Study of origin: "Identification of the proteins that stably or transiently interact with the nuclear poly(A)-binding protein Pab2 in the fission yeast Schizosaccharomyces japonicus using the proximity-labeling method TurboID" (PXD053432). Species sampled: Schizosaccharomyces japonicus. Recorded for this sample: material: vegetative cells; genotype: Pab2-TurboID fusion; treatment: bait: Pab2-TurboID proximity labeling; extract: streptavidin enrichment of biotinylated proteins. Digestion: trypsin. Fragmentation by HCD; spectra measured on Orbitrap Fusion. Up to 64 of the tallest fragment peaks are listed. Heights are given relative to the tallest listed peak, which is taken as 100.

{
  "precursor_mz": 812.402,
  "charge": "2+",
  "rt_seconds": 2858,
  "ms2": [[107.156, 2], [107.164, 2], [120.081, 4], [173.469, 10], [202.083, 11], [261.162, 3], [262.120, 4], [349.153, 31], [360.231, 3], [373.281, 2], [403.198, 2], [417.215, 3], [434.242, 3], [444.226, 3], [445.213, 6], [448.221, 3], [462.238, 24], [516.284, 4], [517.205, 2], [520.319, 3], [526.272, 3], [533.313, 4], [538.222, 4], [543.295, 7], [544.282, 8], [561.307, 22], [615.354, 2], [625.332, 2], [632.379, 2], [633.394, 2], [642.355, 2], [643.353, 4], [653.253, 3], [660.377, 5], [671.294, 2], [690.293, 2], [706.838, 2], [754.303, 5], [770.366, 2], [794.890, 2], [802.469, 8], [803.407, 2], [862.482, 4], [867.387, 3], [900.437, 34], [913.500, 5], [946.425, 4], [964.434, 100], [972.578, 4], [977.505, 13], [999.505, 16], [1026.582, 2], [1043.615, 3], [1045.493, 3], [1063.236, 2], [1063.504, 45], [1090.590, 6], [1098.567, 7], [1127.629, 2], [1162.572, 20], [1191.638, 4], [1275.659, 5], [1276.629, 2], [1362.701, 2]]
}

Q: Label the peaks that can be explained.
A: 538.22 -> y4, 653.25 -> y5 +D, 754.30 -> y6 +T, 867.39 -> y7 +L, 964.43 -> y8 +P, 1063.50 -> y9 +V, 1162.57 -> y10 +V, 1275.66 -> y11 +L, 202.08 -> b2 +SN, 349.15 -> b3 +F, 462.24 -> b4 +L, 561.31 -> b5 +V, 660.38 -> b6 +V, 900.44 -> y8-CH4SO, 946.43 -> y8-H2O, 999.51 -> y9-CH4SO, 1045.49 -> y9-H2O, 444.23 -> b4-H2O, 445.21 -> b4-NH3, 543.30 -> b5-H2O, 544.28 -> b5-NH3, 643.35 -> b6-NH3, 434.24 -> a4, 533.31 -> a5, 632.38 -> a6, 803.41 -> precursor-H2O²⁺, 261.16 -> internal FL, 262.12 -> internal NF, 360.23 -> internal FLV, 671.29 -> internal PLTDDE, 120.08 -> immonium F

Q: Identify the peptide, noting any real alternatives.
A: SNFLVVPLTDDEM(ox)K
Assignment confidence: near certain, 99%

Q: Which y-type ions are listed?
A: y4, y5, y6, y7, y8, y9, y10 and y11.

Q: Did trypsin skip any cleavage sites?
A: Zero missed sites.

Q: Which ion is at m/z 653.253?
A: The ion at m/z 653.253 is y5, corresponding to the last 5 residues (DDEMK), charge 1+.